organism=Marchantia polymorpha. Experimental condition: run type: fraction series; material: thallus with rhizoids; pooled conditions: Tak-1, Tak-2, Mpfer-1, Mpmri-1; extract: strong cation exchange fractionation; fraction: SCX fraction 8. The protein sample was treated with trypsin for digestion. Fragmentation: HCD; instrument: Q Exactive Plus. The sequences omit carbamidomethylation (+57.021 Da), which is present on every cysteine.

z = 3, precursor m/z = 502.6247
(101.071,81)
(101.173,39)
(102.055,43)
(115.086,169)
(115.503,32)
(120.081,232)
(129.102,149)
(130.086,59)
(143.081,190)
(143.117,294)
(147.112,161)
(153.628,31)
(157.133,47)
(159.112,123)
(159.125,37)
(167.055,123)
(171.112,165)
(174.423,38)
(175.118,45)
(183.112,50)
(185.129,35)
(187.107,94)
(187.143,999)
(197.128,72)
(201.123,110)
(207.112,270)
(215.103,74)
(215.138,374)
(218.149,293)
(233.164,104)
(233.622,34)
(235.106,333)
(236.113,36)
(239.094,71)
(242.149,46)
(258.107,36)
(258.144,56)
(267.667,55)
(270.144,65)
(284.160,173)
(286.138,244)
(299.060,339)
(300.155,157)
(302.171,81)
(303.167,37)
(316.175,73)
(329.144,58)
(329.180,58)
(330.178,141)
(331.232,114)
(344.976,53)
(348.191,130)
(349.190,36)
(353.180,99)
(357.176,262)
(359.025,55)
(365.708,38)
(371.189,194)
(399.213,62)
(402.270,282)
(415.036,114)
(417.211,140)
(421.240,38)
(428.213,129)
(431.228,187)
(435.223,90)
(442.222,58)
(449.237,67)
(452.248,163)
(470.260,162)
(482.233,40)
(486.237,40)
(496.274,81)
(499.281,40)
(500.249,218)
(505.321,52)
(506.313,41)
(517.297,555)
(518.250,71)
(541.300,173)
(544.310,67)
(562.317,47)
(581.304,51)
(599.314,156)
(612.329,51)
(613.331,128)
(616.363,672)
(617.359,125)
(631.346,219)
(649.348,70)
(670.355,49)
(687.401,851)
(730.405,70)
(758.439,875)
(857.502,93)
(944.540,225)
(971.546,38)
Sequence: TLSFISVAAVDALAK (very high, 99%)
Modified residues: none; Elemental formula: C69H116N16O21; Error: +1.4 ppm; Intensity explained: 73%; Bonds covered: 13 of 14; Precursor neutral mass: 1504.852 Da
Peak labels:
- 115.09: internal AA-CO
- 120.08: immonium F
- 129.10: y1-H2O
- 130.09: y1-NH3
- 143.08: internal AA
- 143.12: internal VA-CO
- 147.11: y1
- 157.13: internal AL-CO
- 159.11: internal SV-CO
- 171.11: internal VA
- 185.13: internal AL
- 187.11: internal SV
- 187.14: a2
- 197.13: b2-H2O
- 201.12: y2-NH3
- 207.11: internal SF-CO
- 215.10: internal VD
- 215.14: b2
- 218.15: y2
- 235.11: internal SF
- 242.15: internal VAA
- 258.14: internal SVA
- 284.16: b3-H2O
- 286.14: internal AVD
- 300.16: internal DAL
- 302.17: b3
- 329.18: internal SVAA
- 330.18: internal LSF-H2O
- 331.23: y3
- 348.19: internal LSF
- 357.18: internal AAVD
- 371.19: internal DALA
- 402.27: y4
- 421.24: a4
- 431.23: b4-H2O
- 435.22: internal SFIS
- 449.24: b4
- 499.28: y5-H2O
- 517.30: y5
- 544.31: b5-H2O
- 562.32: b5
- 616.36: y6
- 631.35: b6-H2O
- 649.35: b6
- 687.40: y7
- 730.41: b7-H2O
- 758.44: y8
- 857.50: y9
- 944.54: y10
- 971.55: b10-H2O